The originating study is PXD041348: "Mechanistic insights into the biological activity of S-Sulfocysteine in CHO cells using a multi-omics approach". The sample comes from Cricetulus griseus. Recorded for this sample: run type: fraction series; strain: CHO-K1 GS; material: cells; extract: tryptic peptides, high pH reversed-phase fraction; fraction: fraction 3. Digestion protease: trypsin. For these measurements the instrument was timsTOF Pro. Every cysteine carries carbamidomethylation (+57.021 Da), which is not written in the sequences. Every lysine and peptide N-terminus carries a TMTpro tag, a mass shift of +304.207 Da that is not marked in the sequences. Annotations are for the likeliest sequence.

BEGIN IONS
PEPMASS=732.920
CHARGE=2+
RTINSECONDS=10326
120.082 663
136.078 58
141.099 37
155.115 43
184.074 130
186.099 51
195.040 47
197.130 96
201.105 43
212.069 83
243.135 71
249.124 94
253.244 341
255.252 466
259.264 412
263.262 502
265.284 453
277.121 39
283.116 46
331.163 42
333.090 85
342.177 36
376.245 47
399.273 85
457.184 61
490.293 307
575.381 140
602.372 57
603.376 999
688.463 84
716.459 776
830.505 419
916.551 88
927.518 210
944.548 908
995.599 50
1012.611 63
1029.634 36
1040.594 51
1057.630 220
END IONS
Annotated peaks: 376.25 = b1; 490.29 = b2; 603.38 = b3; 716.46 = b4; 830.51 = b5; 944.55 = b6; 1057.63 = b7; 243.14 = y2-H2O; 927.52 = b6-NH3; 1040.59 = b7-NH3; 575.38 = a3; 688.46 = a4; 916.55 = a6; 1029.63 = a7; 342.18 = internal-INN; 120.08 = immonium F
Putative IDs:
* ANLINNIFEL [99%]
Mods: only the fixed ones
Elemental formula: C61[13C]7H110N14[15N]2O19
Explained intensity: 60%
Observed mass: 1463.825 Da
Termini: one end was not made by the enzyme
Residues the ladder does not order: F8-L10